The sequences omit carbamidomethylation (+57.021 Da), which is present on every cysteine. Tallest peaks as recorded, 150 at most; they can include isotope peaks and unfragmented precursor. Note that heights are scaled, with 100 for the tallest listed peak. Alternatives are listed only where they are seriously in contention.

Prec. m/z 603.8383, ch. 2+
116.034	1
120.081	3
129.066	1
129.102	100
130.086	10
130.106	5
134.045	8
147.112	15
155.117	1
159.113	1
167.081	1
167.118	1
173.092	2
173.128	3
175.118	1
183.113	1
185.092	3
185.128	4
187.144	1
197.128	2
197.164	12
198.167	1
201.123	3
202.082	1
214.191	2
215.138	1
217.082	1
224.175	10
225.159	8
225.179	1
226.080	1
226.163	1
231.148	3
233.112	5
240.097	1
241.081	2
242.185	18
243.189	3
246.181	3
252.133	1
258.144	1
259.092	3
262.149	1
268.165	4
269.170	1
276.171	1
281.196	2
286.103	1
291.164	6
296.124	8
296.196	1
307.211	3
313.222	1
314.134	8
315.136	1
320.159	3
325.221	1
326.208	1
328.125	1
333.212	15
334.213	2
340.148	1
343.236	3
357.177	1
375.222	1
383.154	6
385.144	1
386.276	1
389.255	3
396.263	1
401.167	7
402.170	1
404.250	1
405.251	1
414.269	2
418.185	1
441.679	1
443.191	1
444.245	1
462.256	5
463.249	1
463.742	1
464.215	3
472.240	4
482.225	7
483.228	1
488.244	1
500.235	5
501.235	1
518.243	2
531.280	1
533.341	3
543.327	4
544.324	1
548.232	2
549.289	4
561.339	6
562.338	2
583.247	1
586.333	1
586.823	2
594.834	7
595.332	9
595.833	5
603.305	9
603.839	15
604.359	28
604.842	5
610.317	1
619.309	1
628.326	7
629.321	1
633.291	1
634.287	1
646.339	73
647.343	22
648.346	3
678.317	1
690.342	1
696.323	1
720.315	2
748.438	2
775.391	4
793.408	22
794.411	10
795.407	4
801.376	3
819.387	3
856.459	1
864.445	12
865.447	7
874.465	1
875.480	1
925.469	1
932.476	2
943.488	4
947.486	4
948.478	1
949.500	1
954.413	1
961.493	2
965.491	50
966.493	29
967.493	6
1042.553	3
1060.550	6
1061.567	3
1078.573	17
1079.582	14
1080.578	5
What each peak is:
y1 +K: 147.112
y2 +V: 246.181
y3 +S: 333.212
y4 +E: 462.256
y5 +S: 549.289
y6 +P: 646.339
y7 +F: 793.408
y8 +A: 864.445
y9 +T: 965.491
y10 +L: 1078.573
b2 +KL: 242.185
b3 +T: 343.236
b4 +A: 414.269
b5 +F: 561.339
b8 +PSE: 874.465
b9 +S: 961.493
y1-H2O: 129.102
y1-NH3: 130.086
y4-H2O: 444.245
y5-H2O: 531.280
y6-H2O: 628.326
y7-H2O: 775.391
y9-H2O: 947.486
b2-H2O: 224.175
b2-NH3: 225.159
b3-H2O: 325.221
b3-NH3: 326.208
b4-H2O: 396.263
b5-H2O: 543.327
b8-H2O: 856.459
b9-H2O: 943.488
b10-H2O: 1042.553
a2: 214.191
a4: 386.276
a5: 533.341
p-H2O^2: 594.834
p-NH3^2: 595.332
p^2: 603.839
int PS-H2O: 167.081
int TA: 173.092
int PS: 185.092
int LT-CO: 187.144
int LT-H2O: 197.128
int LT: 215.138
int SE: 217.082
int PSE-H2O: 296.124
int PSE: 314.134
int TAF: 320.159
int PSES: 401.167
int PSESV: 500.235
F immonium: 120.081
y1-H2O iso1: 130.106
b2-H2O iso1: 225.179
b2-NH3 iso1: 226.163
b2 iso1: 243.189
int PSE iso1: 315.136
y3 iso1: 334.213
int PSES iso1: 402.170
int PSESV iso1: 501.235
b5 iso1: 562.338
p-NH3^2 iso1: 595.833
y6 iso1: 647.343
y6 iso2: 648.346
y7 iso1: 794.411
y7 iso2: 795.407
y8 iso1: 865.447
y9 iso1: 966.493
y9 iso2: 967.493
y10 iso1: 1079.582
y10 iso2: 1080.578
Best candidate: KLTAFPSESVK
Estimated probability: 0.99
Lower-ranked matches: -
PTMs: none
Chemical formula: C55H91N13O17
Precursor mass error: -2.9 ppm
Explained intensity: 76%
Cleavages seen: 10 of 10
From protein: Vascular cell adhesion protein 1 (VCAM1, P19320)
Measured neutral mass: 1205.662 Da

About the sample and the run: The sample was obtained from Homo sapiens. Peptide fragmentation: HCD.